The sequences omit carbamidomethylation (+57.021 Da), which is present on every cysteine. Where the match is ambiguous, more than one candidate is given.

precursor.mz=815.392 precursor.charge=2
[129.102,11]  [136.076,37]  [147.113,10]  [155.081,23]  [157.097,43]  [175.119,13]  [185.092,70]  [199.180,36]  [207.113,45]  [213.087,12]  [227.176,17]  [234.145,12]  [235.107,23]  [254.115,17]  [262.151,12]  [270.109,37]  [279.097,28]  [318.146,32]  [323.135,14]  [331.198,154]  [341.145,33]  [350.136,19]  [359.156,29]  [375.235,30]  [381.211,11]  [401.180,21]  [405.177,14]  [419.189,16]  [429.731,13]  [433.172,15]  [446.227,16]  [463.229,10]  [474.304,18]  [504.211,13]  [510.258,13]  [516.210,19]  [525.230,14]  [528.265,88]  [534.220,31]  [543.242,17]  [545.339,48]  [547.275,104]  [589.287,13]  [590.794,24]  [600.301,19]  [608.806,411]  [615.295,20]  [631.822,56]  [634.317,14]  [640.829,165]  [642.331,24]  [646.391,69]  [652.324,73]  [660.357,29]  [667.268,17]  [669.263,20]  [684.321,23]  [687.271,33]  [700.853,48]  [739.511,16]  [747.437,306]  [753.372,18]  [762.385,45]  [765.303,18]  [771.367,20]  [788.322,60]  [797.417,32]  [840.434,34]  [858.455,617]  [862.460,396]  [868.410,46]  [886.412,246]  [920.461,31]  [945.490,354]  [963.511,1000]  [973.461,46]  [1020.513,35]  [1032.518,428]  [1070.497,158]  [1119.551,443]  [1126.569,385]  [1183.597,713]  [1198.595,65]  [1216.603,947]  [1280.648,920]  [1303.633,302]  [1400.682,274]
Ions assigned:
| m/z | ion |
|---|---|
| 175.119 | y1 +R |
| 262.151 | y2 +S |
| 375.235 | y3 +I |
| 474.304 | y4 +V |
| 545.339 | y5 +A |
| 646.391 | y6 +T |
| 747.437 | y7 +T |
| 862.460 | y8 +N[Deamidated] |
| 963.511 | y9 +T |
| 1126.569 | y10 +Y |
| 1183.597 | y11 +G |
| 1280.648 | y12 +P |
| 640.829 | y12 2+ |
| 235.107 | b2 +AY |
| 350.136 | b3 +D |
| 504.211 | b5 +PG |
| 667.268 | b6 +Y |
| 631.822 | y12-H2O 2+ |
| 771.367 | y14-NH3 2+ |
| 207.113 | a2 |
| 155.081 | internal-PG |
| 185.092 | internal-DP-CO |
| 213.087 | internal-DP |
| 270.109 | internal-DPG |
| 279.097 | internal-YD |
| 318.146 | internal-PGY |
| 433.172 | internal-YDPG |
| 534.220 | internal-PGYTN[Deamidated] |
| 136.076 | imm. Y |
Peptide: AYDPGYTN[Deamidated]TTAVISR
Certainty: 99%
Share of listed intensity explained: 44%; Bonds covered: 13 of 14; Protein match: Citrate synthase (PPAR00522_LOCUS16963, A0A7S0VEM7); Precursor neutral mass: 1628.769 Da; Stretches of unproven order: A1-Y2

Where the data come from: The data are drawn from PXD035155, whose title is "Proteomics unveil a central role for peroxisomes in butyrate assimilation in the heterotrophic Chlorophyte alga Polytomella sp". Organism(s): Polytomella sp. SAG 198.80. Sample details: strain: SAG 198.80; material: cells; medium: HBP medium with butyrate (1 gC/L); time: exponential growth phase. Proteins were digested with trypsin. Tandem mass spectra were obtained on Q Exactive HF.